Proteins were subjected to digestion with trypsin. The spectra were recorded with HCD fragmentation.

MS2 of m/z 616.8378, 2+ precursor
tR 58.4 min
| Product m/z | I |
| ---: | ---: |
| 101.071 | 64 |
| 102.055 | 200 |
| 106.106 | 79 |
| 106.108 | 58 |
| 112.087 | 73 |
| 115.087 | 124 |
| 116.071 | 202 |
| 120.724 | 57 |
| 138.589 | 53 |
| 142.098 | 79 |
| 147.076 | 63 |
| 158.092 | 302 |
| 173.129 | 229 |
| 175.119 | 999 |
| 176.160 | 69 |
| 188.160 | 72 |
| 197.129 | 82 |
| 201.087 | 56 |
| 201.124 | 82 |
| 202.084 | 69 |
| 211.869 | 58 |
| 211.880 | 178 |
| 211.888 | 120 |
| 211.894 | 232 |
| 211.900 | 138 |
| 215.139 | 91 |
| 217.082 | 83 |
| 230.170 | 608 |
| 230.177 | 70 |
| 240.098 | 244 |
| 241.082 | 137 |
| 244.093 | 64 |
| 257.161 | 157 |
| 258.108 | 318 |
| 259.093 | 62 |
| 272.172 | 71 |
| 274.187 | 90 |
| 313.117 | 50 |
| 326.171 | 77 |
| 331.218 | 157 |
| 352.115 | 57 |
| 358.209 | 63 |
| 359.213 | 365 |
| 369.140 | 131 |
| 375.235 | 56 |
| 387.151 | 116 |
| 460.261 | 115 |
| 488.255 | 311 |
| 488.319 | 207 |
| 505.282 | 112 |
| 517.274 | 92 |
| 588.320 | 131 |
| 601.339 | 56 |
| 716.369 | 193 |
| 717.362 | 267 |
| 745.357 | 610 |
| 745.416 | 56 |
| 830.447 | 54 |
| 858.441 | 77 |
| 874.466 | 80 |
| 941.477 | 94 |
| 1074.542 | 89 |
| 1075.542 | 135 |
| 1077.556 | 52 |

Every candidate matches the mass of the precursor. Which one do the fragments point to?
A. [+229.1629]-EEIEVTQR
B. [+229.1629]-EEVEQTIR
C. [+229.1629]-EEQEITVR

Answer C: [+229.1629]-EEQEITVR. For the b and y ions, the match counts are 6 for A, 6 for B and 10 for C.

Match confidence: very strong, 99%
Assignments: 101.071 (imm(Q)), 102.055 (imm(E)), 112.087 (imm(R-NH3)), 158.092 (y1-NH3), 173.129 (int(TV-CO)), 175.119 (y1), 197.129 (int(IT-H2O)), 201.124 (int(TV)), 215.139 (int(IT)), 230.170 (whole tag), 240.098 (int(EQ-H2O)), 257.161 (y2-NH3), 258.108 (int(EQ)), 274.187 (y2), 331.218 (a1), 358.209 (y3-NH3), 359.213 (b1), 369.140 (int(EQE-H2O)), 375.235 (y3), 387.151 (int(EQE)), 460.261 (a2), 488.255 (b2), 488.319 (y4), 588.320 (a3), 717.362 (a4), 745.357 (b4), 745.416 (y6), 830.447 (a5), 858.441 (b5), 874.466 (y7), 941.477 (b6-H2O)